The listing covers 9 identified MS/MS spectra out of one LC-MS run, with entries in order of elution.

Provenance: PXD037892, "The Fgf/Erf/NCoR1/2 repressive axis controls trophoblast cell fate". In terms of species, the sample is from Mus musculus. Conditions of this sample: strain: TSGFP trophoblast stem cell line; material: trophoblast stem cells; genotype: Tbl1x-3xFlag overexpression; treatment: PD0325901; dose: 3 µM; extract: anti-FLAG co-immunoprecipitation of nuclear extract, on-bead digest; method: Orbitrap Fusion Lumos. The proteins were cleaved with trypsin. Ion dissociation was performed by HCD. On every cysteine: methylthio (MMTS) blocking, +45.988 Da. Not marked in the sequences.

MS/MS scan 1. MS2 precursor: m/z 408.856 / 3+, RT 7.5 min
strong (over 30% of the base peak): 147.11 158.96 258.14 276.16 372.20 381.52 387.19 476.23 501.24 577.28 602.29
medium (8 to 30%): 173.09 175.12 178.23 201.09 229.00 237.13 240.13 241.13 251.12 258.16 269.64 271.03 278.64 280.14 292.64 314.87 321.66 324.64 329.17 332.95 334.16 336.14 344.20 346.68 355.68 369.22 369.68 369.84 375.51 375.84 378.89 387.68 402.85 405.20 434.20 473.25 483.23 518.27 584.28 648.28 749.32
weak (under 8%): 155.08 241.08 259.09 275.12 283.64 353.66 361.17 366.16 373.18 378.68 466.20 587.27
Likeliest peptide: TRNEM[Oxidation]TAEEK
Match confidence: 99%
Runners-up: none
Monoisotopic mass: 1223.5452 Da
Backbone bonds with an ion: 8 of 9
Stretches of unproven order: T1-R2
Peak labels: 147.11 = y1, 155.08 = int TA-H2O, 173.09 = int TA, 201.09 = int AE, 241.08 = int EE-H2O, 241.13 = b2-NH3, 251.12 = b4^2+, 258.14 = y2-H2O, 258.16 = b2, 259.09 = int EE, 276.16 = y2, 280.14 = y5-H2O^2+, 324.64 = b5^2+, 344.20 = a3, 353.66 = y6-H2O^2+, 366.16 = b6-H2O^2+, 372.20 = b3, 387.19 = y3-H2O, 402.85 = prec-H2O^3+, 405.20 = y3, 466.20 = b8-H2O^2+, 473.25 = a4, 476.23 = y4, 483.23 = b4-H2O, 501.24 = b4, 577.28 = y5, 584.28 = b5-CH4SO, 648.28 = b5, 749.32 = b6

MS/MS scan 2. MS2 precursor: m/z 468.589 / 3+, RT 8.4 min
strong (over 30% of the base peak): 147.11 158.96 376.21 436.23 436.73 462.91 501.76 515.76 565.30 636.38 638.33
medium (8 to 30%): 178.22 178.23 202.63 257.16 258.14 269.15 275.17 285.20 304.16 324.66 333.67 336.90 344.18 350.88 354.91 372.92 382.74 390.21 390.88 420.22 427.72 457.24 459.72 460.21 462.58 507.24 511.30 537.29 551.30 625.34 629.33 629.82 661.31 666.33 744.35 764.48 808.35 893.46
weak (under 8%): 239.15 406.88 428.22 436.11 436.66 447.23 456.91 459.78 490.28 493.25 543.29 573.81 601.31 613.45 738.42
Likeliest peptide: RKHDEINHVQK
Match confidence: 99%
Runners-up: none
Monoisotopic mass: 1402.7429 Da
Backbone bonds with an ion: 8 of 10
From protein: Histone acetyltransferase KAT8 (Kat8, Q9D1P2)
Protein positions: 144-154
Stretches of unproven order: R1-K2, H3-D4
Peak labels: 147.11 = y1, 202.63 = b3-H2O^2+, 257.16 = y2-H2O, 258.14 = y2-NH3, 269.15 = b4^2+, 275.17 = y2, 285.20 = b2, 324.66 = b5-H2O^2+, 333.67 = b5^2+, 390.21 = b6^2+, 447.23 = b7^2+, 462.58 = prec-H2O^3+, 462.91 = prec-NH3^3+, 507.24 = b8-NH3^2+, 511.30 = y4, 515.76 = b8^2+, 537.29 = b4, 565.30 = b9^2+, 625.34 = y5, 629.33 = b10^2+, 629.82 = b10^2+ isotope, 666.33 = b5, 738.42 = y6, 893.46 = b7

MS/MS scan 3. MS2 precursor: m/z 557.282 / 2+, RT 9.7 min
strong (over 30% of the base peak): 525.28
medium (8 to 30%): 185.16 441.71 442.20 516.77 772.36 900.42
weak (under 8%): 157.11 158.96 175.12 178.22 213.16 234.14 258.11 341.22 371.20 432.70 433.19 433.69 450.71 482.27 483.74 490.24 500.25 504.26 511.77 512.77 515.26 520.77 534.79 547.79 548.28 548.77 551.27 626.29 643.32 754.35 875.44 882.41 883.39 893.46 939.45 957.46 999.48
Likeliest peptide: RHQEM[Oxidation]LQR
Match confidence: 90%
Runners-up: none
Monoisotopic mass: 1112.5509 Da
Backbone bonds with an ion: 3 of 7
From protein: Inner centromere protein (Incenp, Q9WU62)
Protein positions: 633-640
Stretches of unproven order: H2-E4, M5-Q7
Peak labels: 157.11 = y1-H2O, 175.12 = y1, 525.28 = prec-CH4SO^2+, 548.28 = prec-H2O^2+, 548.77 = prec-NH3^2+, 551.27 = b4, 875.44 = b7-CH4SO, 893.46 = y7-CH4SO, 939.45 = b7, 957.46 = y7
Likely co-fragmented peptide: LVQEQGSHSK, 2+, precursor 556.79. Ions: 213.16 = b2, 234.14 = y2, 341.22 = b3, 371.20 = y3, 515.26 = y5, 643.32 = y6, 772.36 = y7, 900.42 = y8, 999.48 = y9

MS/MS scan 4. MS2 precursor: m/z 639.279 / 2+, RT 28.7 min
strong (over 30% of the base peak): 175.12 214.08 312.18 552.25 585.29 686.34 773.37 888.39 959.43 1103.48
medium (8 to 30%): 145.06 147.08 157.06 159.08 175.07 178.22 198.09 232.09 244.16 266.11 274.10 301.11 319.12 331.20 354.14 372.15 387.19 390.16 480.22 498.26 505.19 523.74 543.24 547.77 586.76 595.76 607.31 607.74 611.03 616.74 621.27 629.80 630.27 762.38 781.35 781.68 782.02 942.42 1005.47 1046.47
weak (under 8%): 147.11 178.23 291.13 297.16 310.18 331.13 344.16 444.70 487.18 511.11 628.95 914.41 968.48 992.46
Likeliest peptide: SSGSADSTSWHR
Match confidence: 99%
Runners-up: none
Monoisotopic mass: 1276.5432 Da
Backbone bonds with an ion: 11 of 11
From protein: Little elongation complex subunit 1 (Ice1, E9Q286)
Protein positions: 753-764
Stretches of unproven order: none
Peak labels: 145.06 = int SG, 147.08 = a2, 157.06 = b2-H2O, 159.08 = int SA, 175.07 = b2, 175.12 = y1, 214.08 = b3-H2O, 232.09 = b3, 274.10 = int SAD, 291.13 = a4, 301.11 = b4-H2O, 312.18 = y2, 319.12 = b4, 331.13 = int GSAD, 372.15 = b5-H2O, 387.19 = y6^2+, 390.16 = b5, 444.70 = y7^2+, 480.22 = y8^2+, 487.18 = b6-H2O, 498.26 = y3, 505.19 = b6, 523.74 = y9^2+, 543.24 = y10-H2O^2+, 552.25 = y10^2+, 585.29 = y4, 586.76 = y11-H2O^2+, 595.76 = y11^2+, 630.27 = prec-H2O^2+, 686.34 = y5, 773.37 = y6, 888.39 = y7, 959.43 = y8, 1046.47 = y9, 1103.48 = y10

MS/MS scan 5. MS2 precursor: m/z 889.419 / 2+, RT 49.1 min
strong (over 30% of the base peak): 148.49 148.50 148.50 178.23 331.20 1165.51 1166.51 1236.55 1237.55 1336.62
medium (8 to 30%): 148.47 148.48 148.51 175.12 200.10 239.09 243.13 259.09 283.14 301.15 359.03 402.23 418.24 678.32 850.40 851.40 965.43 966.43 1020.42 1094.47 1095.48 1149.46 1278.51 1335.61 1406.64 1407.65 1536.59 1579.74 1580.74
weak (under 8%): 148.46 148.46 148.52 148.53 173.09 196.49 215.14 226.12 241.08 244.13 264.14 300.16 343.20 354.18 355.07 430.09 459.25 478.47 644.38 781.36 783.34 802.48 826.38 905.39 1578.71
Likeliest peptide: AQTAAVAAEDTASGNSASR
Match confidence: 99%
Runners-up: none
Monoisotopic mass: 1776.8238 Da
Backbone bonds with an ion: 11 of 18
Stretches of unproven order: A1-Q2, T11-A12, S13-S18
Peak labels: 175.12 = y1, 200.10 = b2, 226.12 = int TAA-H2O, 244.13 = int TAA, 283.14 = b3-H2O, 301.15 = b3, 343.20 = int TAAV, 354.18 = b4-H2O, 678.32 = y7, 781.36 = y17-NH3^2+, 850.40 = y9, 851.40 = y9 isotope, 965.43 = y10, 1094.47 = y11, 1095.48 = y11 isotope, 1165.51 = y12, 1236.55 = y13, 1335.61 = y14, 1406.64 = y15

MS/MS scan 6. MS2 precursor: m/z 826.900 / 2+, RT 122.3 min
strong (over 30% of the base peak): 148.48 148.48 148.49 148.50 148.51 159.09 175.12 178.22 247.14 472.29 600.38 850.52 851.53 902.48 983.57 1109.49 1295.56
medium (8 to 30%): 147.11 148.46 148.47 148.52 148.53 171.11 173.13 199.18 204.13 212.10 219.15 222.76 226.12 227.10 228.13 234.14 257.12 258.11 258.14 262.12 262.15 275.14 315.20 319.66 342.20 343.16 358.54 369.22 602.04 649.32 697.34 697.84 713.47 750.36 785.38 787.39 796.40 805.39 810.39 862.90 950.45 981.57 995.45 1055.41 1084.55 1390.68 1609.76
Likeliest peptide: GGFCNFMHLKPISR
Match confidence: 99%
Runners-up: none
Monoisotopic mass: 1651.7785 Da
Backbone bonds with an ion: 8 of 13
From protein: Splicing factor U2AF 35 kDa subunit (U2af1, Q9D883)
Protein positions: 166-179
Stretches of unproven order: G1-F3, C4-F6, P11-I12
Peak labels: 175.12 = y1, 262.12 = b3, 262.15 = y2, 472.29 = y4, 600.38 = y5, 713.47 = y6, 850.52 = y7, 851.53 = y7 isotope, 981.57 = y8

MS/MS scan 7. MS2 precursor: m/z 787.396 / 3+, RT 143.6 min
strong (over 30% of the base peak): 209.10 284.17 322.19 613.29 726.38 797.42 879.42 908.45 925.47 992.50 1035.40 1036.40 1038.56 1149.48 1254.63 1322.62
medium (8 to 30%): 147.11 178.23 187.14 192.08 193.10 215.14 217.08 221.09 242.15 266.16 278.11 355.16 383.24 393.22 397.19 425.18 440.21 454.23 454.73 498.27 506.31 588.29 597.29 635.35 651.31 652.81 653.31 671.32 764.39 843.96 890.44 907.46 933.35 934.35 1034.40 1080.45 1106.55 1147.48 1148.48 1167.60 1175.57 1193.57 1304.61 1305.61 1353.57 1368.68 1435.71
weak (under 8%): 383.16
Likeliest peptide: AHLALEEDLNSEIQALDDVHK
Match confidence: 99%
Runners-up: none
Monoisotopic mass: 2359.1656 Da
Backbone bonds with an ion: 19 of 20
From protein: Transcriptional regulator ATRX (Atrx, Q61687)
Protein positions: 406-426
Stretches of unproven order: A1-H2
Peak labels: 147.11 = y1, 209.10 = b2, 217.08 = int SE, 242.15 = int IQ, 266.16 = y2-H2O, 284.17 = y2, 322.19 = b3, 383.24 = y3, 393.22 = b4, 440.21 = b8^2+, 454.23 = y8-H2O^2+, 454.73 = y8-NH3^2+, 498.27 = y4, 506.31 = b5, 588.29 = b11-H2O^2+, 597.29 = b11^2+, 613.29 = y5, 635.35 = b6, 652.81 = b12-H2O^2+, 653.31 = b12-NH3^2+, 726.38 = y6, 764.39 = b7, 797.42 = y7, 879.42 = b8, 907.46 = y8-H2O, 908.45 = y8-NH3, 925.47 = y8, 992.50 = b9, 1038.56 = y9, 1106.55 = b10, 1167.60 = y10, 1175.57 = b11-H2O, 1193.57 = b11, 1254.63 = y11, 1304.61 = b12-H2O, 1305.61 = b12-NH3, 1322.62 = b12, 1368.68 = y12, 1435.71 = b13

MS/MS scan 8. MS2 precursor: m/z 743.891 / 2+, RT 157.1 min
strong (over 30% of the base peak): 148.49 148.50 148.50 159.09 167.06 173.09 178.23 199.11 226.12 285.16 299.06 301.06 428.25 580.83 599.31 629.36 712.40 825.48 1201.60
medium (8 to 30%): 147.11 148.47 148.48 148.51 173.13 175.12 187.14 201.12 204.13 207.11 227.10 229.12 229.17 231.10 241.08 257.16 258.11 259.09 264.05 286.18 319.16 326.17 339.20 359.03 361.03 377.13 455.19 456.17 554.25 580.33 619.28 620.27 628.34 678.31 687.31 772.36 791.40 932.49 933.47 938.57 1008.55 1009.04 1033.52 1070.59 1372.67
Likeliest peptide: TAICNLILGNPPSK
Match confidence: 99%
Runners-up: none
Monoisotopic mass: 1485.7684 Da
Backbone bonds with an ion: 8 of 13
From protein: RNA-binding protein PNO1 (Pno1, Q9CPS7)
Protein positions: 219-232
Stretches of unproven order: T1-A2, C4-N5, G9-N10, P11-S13
Peak labels: 147.11 = y1, 173.09 = b2, 286.18 = b3, 377.13 = int ICN, 428.25 = y4, 599.31 = y6, 712.40 = y7, 825.48 = y8, 938.57 = y9, 1201.60 = y11

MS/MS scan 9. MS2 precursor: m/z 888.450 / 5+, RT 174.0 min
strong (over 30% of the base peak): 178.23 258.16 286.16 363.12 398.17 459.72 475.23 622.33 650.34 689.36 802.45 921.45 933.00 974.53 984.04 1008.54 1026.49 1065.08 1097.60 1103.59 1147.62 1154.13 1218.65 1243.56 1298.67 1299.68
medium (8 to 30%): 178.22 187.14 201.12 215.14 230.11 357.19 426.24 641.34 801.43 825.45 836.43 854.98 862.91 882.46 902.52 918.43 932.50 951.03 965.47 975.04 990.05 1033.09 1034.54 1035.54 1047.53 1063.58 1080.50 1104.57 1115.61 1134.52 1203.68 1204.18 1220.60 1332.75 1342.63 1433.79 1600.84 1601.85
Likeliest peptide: KTQLEHILLRPDTYIGSVELVTQQM[Oxidation]WVYDEDVGINYR
Match confidence: 90%
Runners-up: none
Monoisotopic mass: 4437.2315 Da
Backbone bonds with an ion: 11 of 36
From protein: DNA topoisomerase 2-alpha (Top2a, Q01320)
Protein positions: 36-72
Stretches of unproven order: K1-Y14, I15-V18, T22-W26, D31-V32, G33-R37
Peak labels: 622.33 = y5, 836.43 = y7, 854.98 = b14^2+, 902.52 = b15-H2O^2+, 965.47 = y8, 974.53 = b17-H2O^2+, 975.04 = b17-NH3^2+, 1033.09 = b18^2+, 1080.50 = y9, 1097.60 = b19^2+, 1154.13 = b20^2+, 1203.68 = b21^2+, 1204.18 = b21^2+ isotope, 1243.56 = y10, 1342.63 = y11